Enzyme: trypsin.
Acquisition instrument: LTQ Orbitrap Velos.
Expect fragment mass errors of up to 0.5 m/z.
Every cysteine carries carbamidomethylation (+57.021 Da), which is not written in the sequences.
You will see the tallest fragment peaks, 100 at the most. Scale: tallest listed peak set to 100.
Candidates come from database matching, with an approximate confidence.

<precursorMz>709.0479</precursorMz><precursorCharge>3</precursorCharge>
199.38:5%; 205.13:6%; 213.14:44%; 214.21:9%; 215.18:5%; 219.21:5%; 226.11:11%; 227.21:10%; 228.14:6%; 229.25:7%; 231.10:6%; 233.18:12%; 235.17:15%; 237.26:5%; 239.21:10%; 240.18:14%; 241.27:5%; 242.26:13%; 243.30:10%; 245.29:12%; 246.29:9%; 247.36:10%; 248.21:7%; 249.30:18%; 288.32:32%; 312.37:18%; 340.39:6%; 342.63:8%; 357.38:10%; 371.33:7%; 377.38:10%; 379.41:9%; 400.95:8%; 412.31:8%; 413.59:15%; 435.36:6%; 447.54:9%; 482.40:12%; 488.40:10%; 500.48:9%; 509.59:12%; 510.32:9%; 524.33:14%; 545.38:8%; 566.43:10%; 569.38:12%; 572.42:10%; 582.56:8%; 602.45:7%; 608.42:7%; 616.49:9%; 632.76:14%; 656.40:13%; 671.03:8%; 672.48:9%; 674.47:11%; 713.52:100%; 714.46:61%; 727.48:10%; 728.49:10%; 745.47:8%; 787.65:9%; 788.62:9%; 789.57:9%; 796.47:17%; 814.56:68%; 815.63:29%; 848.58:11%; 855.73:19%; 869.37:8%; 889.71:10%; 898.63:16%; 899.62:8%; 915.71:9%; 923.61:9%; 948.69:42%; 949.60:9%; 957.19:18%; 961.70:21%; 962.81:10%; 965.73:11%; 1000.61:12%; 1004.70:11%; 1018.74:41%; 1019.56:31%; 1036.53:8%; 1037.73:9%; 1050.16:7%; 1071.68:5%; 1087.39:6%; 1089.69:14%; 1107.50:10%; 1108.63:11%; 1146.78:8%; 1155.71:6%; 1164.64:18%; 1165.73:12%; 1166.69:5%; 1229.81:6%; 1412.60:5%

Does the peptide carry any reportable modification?
No modifications to list.

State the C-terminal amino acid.
R, that is, arginine.

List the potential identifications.
1) VLVTSSSASGFAGFTPQSILR	0.99

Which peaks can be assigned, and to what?
b2 213.14 | y2 288.32 | b3 312.37 | y6^2 357.38 | b5-H2O 482.40 | y4 488.40 | b5 500.48 | y10^2 or b12-H2O^2 545.38 | b6-H2O 569.38 | y5 616.49 | b14^2 or b7-H2O 656.40 | b7 674.47 | y6 713.52 | y6 13C 714.46 | b8-H2O 727.48 | b8 745.47 | y7 814.56 | y7 13C 815.63 | y19^2 957.19 | y8 961.70 | y8 13C 962.81 | y9-H2O 1000.61 | y9 1018.74 | y9 13C 1019.56 | b11 1036.53 | y10-H2O 1071.68 | y10 1089.69 | b13 1164.64 | b13 13C 1165.73

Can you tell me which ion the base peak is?
Identity of m/z 713.52: y6 - the last 6 residues (PQSILR), charge 1+.

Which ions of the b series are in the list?
b2, b3, b5, b7, b8, b11 and b13.

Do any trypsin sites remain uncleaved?
No site was missed.

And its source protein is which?
AT-hook containing transcription factor 1 (AHCTF1, A0A8V0Y5R2), residues 1184 to 1204.